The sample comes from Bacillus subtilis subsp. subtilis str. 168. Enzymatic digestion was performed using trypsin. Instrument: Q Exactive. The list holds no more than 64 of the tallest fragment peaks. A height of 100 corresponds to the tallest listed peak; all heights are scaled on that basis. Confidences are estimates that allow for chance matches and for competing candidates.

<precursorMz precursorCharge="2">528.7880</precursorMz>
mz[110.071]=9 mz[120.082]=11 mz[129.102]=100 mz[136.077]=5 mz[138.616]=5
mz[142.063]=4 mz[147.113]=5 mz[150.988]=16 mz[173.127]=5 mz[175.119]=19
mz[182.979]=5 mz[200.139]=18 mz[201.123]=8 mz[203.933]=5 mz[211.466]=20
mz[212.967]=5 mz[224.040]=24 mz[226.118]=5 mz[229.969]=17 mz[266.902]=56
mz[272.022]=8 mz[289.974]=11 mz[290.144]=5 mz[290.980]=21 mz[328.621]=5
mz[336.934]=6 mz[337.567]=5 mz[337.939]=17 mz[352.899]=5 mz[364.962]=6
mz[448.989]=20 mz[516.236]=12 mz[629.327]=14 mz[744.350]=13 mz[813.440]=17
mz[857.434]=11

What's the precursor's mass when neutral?
From (m/z − 1.00728) × 2 we get 1055.561 Da.

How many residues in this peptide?
9 residues long.

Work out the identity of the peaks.
175.119,y1
200.139,b2
629.327,y5
744.350,y6
516.236,y4
857.434,y7
290.144,y2

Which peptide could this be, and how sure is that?
AKLDIPEDR
Match confidence: 0.99

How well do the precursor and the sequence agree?
From the calculated m/z, 528.7878, an error of +0.3 ppm follows.

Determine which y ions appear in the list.
y1, y2, y4, y5, y6 and y7.